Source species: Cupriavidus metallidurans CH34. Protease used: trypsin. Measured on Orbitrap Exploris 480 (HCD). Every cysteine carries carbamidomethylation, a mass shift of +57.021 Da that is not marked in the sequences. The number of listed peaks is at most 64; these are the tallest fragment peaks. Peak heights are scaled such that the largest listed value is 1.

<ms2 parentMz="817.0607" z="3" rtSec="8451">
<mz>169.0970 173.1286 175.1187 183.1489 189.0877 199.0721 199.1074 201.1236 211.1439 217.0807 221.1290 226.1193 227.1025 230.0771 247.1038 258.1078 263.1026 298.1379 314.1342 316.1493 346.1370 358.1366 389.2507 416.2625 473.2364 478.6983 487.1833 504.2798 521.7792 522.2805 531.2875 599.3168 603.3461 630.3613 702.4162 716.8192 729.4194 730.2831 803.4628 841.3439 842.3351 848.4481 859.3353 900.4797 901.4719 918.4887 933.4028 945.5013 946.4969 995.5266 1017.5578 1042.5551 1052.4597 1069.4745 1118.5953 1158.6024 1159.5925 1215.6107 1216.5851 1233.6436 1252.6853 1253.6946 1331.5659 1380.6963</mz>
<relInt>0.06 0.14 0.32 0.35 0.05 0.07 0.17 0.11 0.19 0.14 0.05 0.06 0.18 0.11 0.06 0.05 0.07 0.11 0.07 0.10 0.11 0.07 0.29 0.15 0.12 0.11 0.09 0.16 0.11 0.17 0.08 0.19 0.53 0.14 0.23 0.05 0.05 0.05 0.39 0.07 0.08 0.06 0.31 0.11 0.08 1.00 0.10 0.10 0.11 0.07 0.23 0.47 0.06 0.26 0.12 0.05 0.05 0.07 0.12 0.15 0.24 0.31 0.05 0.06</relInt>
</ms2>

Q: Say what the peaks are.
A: 175.1187 y1 | 389.2507 y3 | 504.2798 y4 | 603.3461 y5 | 702.4162 y6 | 803.4628 y7 | 918.4887 y8 | 1017.5578 y9 | 1118.5953 y10 | 1233.6436 y11 | 1380.6963 y12 | 230.0771 b2 | 358.1366 b3 | 487.1833 b4 | 859.3353 b7 | 478.6983 b8^2 | 1069.4745 b9 | 1331.5659 b11 | 716.8192 b12^2 | 900.4797 y8-H2O | 901.4719 y8-NH3 | 1215.6107 y11-H2O | 1216.5851 y11-NH3 | 841.3439 b7-H2O | 1052.4597 b9-NH3 | 173.1286 int(TV-CO) | 183.1489 int(PL-CO) | 189.0877 int(DT-CO) | 199.0721 int(DT-H2O) | 199.1074 int(EP-CO) | 201.1236 int(TV) | 211.1439 int(PL) | 217.0807 int(DT) | 227.1025 int(EP) | 258.1078 int(QE) | 263.1026 int(FD) | 298.1379 int(DTV-H2O) | 316.1493 int(DTV) | 473.2364 int(PLFD)

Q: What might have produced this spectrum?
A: DNQEDKEPLFDTVDTVVDTLR (99%)

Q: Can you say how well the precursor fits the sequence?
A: From the calculated m/z, 817.0625, an error of -2.2 ppm follows.

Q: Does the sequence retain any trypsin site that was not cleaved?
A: 1 altogether: after K6.

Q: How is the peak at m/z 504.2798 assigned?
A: m/z 504.2798 = y4; the last 4 residues (DTLR), charge 1+.

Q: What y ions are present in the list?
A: y1, y3, y4, y5, y6, y7, y8, y9, y10, y11 and y12.